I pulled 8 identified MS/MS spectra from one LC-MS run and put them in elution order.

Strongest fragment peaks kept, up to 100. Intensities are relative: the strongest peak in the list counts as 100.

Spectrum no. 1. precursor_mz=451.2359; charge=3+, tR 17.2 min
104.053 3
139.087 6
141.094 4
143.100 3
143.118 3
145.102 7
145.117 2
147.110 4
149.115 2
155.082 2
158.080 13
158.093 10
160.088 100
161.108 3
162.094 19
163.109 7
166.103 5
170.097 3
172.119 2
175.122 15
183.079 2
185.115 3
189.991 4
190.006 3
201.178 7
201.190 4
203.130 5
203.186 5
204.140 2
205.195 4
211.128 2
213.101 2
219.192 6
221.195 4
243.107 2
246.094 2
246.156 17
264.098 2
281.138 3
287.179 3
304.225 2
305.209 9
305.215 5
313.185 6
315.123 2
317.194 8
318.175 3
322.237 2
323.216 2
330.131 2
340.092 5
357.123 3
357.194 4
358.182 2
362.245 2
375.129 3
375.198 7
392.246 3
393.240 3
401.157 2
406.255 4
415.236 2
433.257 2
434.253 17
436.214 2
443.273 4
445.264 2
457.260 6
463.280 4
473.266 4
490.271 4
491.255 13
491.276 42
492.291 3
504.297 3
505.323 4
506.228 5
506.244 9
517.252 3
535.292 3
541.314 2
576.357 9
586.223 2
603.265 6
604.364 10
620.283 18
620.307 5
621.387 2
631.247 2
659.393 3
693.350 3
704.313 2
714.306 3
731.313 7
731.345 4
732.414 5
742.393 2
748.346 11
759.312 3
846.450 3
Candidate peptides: {"[iTRAQ8plex]-EGLQNMEAR": "very strong, 99%"}
Bond coverage: 8 of 8 | Observed mass: 1350.686 Da
Matched peaks:
491.276  b2
620.283  y5
434.253  b1
246.156  y2
175.122  y1
748.346  y6
158.093  y1-NH3
604.364  b3
506.244  y4
576.357  a3
375.198  y3
731.313  y6-NH3
603.265  y5-NH3
305.215  intact tag
732.414  b4
406.255  a1
473.266  b2-H2O
357.194  y3-H2O
463.280  a2
846.450  b5
104.053  immonium M

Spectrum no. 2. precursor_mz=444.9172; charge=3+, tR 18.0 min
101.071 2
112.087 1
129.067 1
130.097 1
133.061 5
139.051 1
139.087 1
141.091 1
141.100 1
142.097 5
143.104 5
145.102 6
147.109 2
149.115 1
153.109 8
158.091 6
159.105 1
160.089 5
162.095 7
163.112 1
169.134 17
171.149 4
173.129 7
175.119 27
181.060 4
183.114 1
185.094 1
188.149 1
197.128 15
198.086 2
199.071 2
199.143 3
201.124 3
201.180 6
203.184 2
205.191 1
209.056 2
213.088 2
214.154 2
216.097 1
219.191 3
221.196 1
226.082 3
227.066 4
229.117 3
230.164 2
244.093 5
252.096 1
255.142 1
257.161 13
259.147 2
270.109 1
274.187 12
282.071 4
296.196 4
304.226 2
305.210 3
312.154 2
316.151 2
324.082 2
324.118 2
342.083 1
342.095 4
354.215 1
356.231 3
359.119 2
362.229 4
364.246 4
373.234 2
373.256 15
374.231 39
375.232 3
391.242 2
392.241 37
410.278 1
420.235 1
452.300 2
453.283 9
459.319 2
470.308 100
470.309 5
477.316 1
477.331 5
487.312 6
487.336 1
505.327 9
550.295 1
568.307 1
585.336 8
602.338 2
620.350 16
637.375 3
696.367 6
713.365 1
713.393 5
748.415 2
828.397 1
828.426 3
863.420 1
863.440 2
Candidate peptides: {"[iTRAQ8plex]-SLDQDPVVR": "very strong, 99%"}
Bond coverage: 8 of 8 | Observed mass: 1331.730 Da
Matched peaks:
392.241  b1
175.119  y1
620.350  b3
373.256  y3
257.161  y2-NH3
274.187  y2
505.327  b2
453.283  y4-NH3
585.336  y5
696.367  y6-NH3
158.091  y1-NH3
487.312  b2-H2O
713.393  y6
470.309  y4
477.331  a2
296.196  int. PVV
364.246  a1
356.231  y3-NH3
305.210  intact tag
828.426  y7
602.338  b3-H2O
312.154  int. DPV
863.440  b5
452.300  y4-H2O
359.119  int. DQD
101.071  immonium Q
748.415  b4
112.087  immonium R-NH3
568.307  y5-NH3

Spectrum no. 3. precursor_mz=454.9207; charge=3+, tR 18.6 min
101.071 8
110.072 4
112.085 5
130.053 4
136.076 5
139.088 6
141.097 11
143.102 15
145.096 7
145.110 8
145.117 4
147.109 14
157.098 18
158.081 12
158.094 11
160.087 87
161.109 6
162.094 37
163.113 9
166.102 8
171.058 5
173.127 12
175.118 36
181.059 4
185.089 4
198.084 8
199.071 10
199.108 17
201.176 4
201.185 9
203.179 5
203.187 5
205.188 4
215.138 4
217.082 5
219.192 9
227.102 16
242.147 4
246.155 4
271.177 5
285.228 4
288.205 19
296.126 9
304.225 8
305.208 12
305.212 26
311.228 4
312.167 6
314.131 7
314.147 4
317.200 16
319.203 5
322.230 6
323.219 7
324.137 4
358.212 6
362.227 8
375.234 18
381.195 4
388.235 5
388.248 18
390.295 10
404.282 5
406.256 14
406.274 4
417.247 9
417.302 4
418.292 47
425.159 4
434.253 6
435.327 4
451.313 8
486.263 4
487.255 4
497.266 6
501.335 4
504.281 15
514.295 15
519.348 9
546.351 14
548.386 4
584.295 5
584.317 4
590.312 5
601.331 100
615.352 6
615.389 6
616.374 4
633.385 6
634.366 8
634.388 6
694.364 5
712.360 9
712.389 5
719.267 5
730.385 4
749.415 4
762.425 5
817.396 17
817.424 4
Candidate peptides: {"[iTRAQ8plex]-LQSEPESIR": "very strong, 99%"}
Bond coverage: 8 of 8 | Observed mass: 1361.740 Da
Matched peaks:
601.331  y5
418.292  b1
175.118  y1
305.212  intact tag
288.205  y2
375.234  y3
817.396  y7
504.281  y4
546.351  b2
158.094  y1-NH3
390.295  a1
296.126  int. SEP-H2O
712.360  y6-H2O
101.071  immonium Q
314.131  int. SEP
358.212  y3-NH3
615.389  b3-H2O
633.385  b3
271.177  y2-NH3
584.295  y5-NH3
112.085  immonium R-NH3
762.425  b4
487.255  y4-NH3
486.263  y4-H2O
730.385  y6

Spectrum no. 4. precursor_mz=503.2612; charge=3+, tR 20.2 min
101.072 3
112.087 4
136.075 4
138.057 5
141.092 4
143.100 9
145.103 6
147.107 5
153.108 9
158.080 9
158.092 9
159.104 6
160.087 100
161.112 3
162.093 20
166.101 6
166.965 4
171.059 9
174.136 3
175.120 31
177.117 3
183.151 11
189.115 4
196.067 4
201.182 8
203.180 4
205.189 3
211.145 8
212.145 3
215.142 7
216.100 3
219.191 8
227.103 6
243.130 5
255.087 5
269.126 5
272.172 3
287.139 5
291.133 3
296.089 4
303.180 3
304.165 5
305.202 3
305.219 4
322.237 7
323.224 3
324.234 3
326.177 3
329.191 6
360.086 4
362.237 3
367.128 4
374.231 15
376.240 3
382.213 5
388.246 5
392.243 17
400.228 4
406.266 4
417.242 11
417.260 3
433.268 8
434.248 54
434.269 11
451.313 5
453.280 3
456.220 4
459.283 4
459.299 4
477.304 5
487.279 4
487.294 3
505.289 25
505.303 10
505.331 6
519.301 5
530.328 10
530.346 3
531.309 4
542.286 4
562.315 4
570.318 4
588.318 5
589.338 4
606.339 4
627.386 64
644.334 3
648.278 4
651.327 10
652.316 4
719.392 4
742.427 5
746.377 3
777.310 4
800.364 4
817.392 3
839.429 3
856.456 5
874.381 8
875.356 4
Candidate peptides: {"[iTRAQ8plex]-EAM[Oxidation]NDPLLER": "very strong, 99%"}
Bond coverage: 8 of 9 | Observed mass: 1506.762 Da
Matched peaks:
627.386  y5
434.248  b1
175.120  y1
505.289  b2
417.242  y3
530.328  y4
158.092  y1-NH3
304.165  y2
477.304  a2
856.456  y7
287.139  y2-NH3
112.087  immonium R-NH3
652.316  b3
487.279  b2-H2O
406.266  a1
839.429  y7-NH3
817.392  b5-CH4SO

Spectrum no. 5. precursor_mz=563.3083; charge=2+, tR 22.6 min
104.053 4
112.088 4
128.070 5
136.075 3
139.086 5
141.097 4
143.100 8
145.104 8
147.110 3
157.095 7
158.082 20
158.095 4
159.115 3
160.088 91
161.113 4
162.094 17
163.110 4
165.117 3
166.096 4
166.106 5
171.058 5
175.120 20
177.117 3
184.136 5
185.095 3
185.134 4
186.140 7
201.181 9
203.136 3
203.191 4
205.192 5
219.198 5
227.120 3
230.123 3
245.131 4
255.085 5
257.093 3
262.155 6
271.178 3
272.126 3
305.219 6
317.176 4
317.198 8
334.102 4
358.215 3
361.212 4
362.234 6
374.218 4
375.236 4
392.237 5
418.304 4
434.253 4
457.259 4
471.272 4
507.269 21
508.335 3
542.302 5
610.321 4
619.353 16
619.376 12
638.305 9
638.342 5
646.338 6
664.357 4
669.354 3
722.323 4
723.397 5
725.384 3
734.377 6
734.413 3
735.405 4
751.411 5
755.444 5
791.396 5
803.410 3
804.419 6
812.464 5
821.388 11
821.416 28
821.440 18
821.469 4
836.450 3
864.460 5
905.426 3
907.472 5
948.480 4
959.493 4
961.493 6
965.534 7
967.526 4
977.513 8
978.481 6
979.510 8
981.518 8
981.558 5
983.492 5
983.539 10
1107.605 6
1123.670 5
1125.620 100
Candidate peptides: {"[iTRAQ8plex]-SDMLLSR": "strong, 90%"}
Bond coverage: 6 of 6 | Observed mass: 1124.602 Da
Matched peaks:
1125.620  parent
507.269  b2
175.120  y1
619.353  y5
638.305  b3
262.155  y2
734.377  y6
864.460  b5
392.237  b1
158.095  y1-NH3
104.053  immonium M
610.321  a3
375.236  y3
358.215  y3-NH3

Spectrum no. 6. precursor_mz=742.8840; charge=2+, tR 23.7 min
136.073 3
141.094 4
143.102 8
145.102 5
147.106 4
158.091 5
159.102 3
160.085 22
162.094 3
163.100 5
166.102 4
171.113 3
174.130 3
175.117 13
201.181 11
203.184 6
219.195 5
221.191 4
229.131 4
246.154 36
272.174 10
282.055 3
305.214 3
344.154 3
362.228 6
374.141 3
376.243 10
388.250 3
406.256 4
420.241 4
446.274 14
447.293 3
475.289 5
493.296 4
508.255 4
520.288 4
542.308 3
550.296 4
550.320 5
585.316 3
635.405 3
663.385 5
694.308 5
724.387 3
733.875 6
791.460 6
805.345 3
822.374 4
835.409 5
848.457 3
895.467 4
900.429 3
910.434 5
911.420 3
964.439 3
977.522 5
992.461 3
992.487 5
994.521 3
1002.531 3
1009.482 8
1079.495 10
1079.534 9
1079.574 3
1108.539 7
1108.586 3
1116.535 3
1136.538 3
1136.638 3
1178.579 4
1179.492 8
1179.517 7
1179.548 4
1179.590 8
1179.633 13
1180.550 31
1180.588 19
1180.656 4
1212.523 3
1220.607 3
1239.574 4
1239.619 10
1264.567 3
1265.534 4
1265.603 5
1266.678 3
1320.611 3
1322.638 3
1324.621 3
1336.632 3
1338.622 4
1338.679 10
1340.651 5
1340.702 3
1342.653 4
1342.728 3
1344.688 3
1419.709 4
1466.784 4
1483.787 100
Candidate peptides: {"[iTRAQ8plex]-TSGLQGEFDAR": "very strong, 99%"}
Bond coverage: 8 of 10 | Observed mass: 1483.753 Da
Matched peaks:
246.154  y2
175.117  y1
1239.619  b9
1079.495  y10
733.875  parent-H2O++
791.460  b5
550.320  b3
694.308  y6
663.385  b4
158.091  y1-NH3
977.522  b7
992.487  y9
475.289  b2-H2O
229.131  y2-NH3
406.256  b1
508.255  y4
822.374  y7
493.296  b2
635.405  a4
305.214  intact tag
344.154  y3-NH3
805.345  y7-NH3

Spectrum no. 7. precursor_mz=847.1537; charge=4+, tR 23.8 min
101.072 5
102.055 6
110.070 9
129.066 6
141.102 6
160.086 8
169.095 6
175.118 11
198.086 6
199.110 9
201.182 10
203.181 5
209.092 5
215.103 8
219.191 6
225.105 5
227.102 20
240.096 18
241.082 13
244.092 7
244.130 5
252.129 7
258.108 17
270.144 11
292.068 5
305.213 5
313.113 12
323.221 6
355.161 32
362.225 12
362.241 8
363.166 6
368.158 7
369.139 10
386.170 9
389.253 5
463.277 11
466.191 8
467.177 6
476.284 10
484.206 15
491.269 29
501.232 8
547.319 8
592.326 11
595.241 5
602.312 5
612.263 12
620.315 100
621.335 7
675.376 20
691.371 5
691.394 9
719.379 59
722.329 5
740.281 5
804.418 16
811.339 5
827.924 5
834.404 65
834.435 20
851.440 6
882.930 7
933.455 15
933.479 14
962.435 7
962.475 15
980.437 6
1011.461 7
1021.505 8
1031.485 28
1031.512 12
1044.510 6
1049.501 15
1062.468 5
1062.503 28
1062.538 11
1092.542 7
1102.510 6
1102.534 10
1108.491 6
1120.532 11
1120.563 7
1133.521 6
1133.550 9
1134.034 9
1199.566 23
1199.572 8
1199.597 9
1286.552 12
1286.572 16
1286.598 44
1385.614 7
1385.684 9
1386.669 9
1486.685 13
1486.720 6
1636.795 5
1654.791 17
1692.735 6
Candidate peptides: {"[iTRAQ8plex]-GEEVDQSAPEQEQPATVSHEEEQASTIR": "very strong, 99%"}
Bond coverage: 20 of 27 | Observed mass: 3384.586 Da
Matched peaks:
620.315  b3
834.404  b5
719.379  b4
1286.598  y11
355.161  int. PEQ
491.269  b2
1031.485  b7-H2O
1062.503  y9
1199.566  y10
227.102  int. PE
675.376  y6
240.096  int. EQ-H2O
1654.791  y15
258.108  int. EQ
804.418  y7
1049.501  b7
962.475  b6
484.206  int. PEQE
933.455  y8
612.263  int. PEQEQ
175.118  y1
592.326  a3
1120.532  b8
270.144  int. PAT
463.277  a2
476.284  y4
1102.534  b8-H2O
1199.597  b9-H2O
1385.684  y12
110.070  immonium H
691.394  a4
1021.505  a7
547.319  y5
215.103  int. VD
1011.461  y18-H2O++
244.092  int. DQ
882.930  y16-H2O++
1092.542  a8
1044.510  y9-H2O
1486.720  y13
141.102  int. AP-CO
102.055  immonium E
169.095  int. AP
1133.521  y20++
602.312  b3-H2O
389.253  y3
1636.795  y15-H2O
305.213  intact tag
101.072  immonium Q
209.092  int. PE-H2O

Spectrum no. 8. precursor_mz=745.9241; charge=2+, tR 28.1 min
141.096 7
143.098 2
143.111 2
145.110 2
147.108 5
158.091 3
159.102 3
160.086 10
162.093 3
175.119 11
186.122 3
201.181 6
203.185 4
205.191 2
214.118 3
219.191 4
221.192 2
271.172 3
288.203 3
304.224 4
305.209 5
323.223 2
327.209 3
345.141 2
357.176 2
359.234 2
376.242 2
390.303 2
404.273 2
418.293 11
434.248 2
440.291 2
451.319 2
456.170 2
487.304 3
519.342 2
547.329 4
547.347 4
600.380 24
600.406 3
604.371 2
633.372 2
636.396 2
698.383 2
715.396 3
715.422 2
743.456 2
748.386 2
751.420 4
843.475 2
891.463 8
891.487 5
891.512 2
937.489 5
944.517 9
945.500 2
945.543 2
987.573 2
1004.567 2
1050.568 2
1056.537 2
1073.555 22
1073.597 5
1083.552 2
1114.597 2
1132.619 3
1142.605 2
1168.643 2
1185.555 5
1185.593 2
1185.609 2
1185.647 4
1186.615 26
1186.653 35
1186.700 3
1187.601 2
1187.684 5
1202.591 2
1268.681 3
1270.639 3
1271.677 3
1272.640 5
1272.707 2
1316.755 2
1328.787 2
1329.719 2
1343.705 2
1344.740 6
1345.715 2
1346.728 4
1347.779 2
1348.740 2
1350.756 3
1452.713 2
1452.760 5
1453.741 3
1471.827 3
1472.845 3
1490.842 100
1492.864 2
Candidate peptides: {"[iTRAQ8plex]-IETQDIQALR": "very strong, 99%"}
Bond coverage: 9 of 9 | Observed mass: 1489.834 Da
Matched peaks:
1490.842  parent
1186.615  b8-NH3
600.380  y5
1073.555  y9
175.119  y1
418.293  b1
944.517  y8
891.463  b5
547.347  b2
1185.647  b8-H2O
288.203  y2
271.172  y2-NH3
158.091  y1-NH3
1132.619  b7
487.304  y4
1056.537  y9-NH3
843.475  y7
359.234  y3
345.141  int. TQD
715.422  y6
1004.567  b6
1316.755  b9
390.303  a1
357.176  int. QDI
1114.597  b7-H2O
698.383  y6-NH3
519.342  a2

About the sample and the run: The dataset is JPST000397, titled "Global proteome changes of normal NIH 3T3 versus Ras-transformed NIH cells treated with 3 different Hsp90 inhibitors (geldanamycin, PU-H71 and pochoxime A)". Organism: Mus musculus. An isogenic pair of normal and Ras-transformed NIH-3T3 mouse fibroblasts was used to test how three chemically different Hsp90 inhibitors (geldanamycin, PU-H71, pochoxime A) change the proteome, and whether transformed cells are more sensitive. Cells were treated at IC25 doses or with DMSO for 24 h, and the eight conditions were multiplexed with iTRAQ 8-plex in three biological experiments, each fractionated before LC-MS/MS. The digest was prepared with trypsin. Note that the instrument was TripleTOF 5600.